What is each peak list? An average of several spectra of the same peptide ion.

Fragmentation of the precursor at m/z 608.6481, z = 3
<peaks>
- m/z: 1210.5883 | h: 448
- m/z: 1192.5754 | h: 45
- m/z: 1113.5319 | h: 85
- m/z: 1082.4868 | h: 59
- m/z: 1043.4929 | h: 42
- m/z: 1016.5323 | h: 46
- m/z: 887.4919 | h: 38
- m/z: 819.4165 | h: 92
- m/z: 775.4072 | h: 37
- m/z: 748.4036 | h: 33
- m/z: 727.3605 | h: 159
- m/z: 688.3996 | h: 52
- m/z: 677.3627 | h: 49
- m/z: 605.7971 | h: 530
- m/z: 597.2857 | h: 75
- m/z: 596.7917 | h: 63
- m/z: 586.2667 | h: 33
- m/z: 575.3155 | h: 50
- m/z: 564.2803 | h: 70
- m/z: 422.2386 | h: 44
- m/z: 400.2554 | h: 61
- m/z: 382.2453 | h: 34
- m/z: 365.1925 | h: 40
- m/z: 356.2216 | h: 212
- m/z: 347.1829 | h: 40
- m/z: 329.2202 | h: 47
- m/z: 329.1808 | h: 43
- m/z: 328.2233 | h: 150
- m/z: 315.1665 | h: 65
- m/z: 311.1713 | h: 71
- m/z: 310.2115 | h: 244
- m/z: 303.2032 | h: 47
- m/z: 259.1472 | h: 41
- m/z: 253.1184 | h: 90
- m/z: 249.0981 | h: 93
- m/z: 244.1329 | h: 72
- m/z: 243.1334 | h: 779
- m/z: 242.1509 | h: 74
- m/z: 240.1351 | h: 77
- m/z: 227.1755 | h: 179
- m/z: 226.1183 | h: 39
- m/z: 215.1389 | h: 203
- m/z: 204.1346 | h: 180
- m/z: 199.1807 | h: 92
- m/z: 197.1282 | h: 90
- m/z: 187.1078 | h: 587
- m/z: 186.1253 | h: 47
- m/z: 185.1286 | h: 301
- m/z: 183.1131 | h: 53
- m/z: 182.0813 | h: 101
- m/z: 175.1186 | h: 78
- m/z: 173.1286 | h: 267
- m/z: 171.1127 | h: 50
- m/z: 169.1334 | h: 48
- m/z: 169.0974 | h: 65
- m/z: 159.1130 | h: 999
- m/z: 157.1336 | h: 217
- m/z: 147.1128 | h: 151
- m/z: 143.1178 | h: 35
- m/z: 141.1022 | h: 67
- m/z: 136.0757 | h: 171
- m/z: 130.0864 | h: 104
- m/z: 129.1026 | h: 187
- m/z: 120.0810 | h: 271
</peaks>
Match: SVALSGVPAGNTALC[Carbamidomethyl]TVGK + a sodium ion in place of a proton (+21.982 Da) (site open) (confidence 0.90)
Source protein: 2-methylcitrate synthase (prpC, P31660)
Protein positions: 19-37
Labelled peaks:
a2: 159.1130
b2: 187.1078
y12(2+): 605.7971
y12: 1210.5883
y15(2+): 727.3605
y17(2+): 819.4165
y11: 1113.5319
b3-18: 240.1351
y12-17(2+): 597.2857
int. SGV: 244.1329
y1: 169.0974
y12-18(2+): 596.7917
y12-18: 1192.5754
int. ALSG: 329.1808
y2: 226.1183
y5: 586.2667

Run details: Species of origin: Escherichia coli. Fragmentation: HCD.